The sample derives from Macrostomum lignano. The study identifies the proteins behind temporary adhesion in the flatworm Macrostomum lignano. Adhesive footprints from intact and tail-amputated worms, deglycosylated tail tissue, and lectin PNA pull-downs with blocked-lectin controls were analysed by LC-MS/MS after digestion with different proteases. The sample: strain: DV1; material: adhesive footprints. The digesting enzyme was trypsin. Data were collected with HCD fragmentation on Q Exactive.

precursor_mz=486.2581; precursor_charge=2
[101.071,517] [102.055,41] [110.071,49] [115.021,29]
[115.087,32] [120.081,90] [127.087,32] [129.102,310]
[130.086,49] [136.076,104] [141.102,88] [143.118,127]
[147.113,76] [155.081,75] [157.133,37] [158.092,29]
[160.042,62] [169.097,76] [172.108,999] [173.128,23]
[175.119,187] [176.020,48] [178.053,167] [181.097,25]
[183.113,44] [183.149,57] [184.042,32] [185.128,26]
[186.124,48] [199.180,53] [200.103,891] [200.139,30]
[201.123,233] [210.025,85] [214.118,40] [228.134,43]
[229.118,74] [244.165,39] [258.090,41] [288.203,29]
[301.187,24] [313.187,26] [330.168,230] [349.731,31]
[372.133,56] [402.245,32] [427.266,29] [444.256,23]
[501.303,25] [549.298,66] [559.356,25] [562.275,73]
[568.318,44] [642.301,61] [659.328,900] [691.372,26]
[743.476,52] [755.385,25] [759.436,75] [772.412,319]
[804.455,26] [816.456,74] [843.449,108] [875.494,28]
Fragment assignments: 175.119: y1, 288.203: y2, 402.245: y3, 562.275: y4, 659.328: y5, 330.168: y5++, 772.412: y6, 843.449: y7, 200.103: b2, 313.187: b3, 158.092: y1-NH3, 642.301: y5-NH3, 755.385: y6-NH3, 101.071: a1, 172.108: a2, 157.133: internal AL-CO, 185.128: internal AL, 200.139: internal NI-CO, 228.134: internal NI, 258.090: internal PC[Carbamidomethyl], 372.133: internal PC[Carbamidomethyl]N
Match: [Carbamidomethyl]-AALPC[Carbamidomethyl]NIR (high, 85%)
PTMs: carbamidomethylation on the N-terminus and carbamidomethylation on C5 | Elemental formula: C40H70N14O12S | Calculated mass: 970.5018 Da | Intensity explained: 63% | Cleavages seen: 7 of 7 | Observed mass: 970.502 Da | Order not fixed by the main ion series: none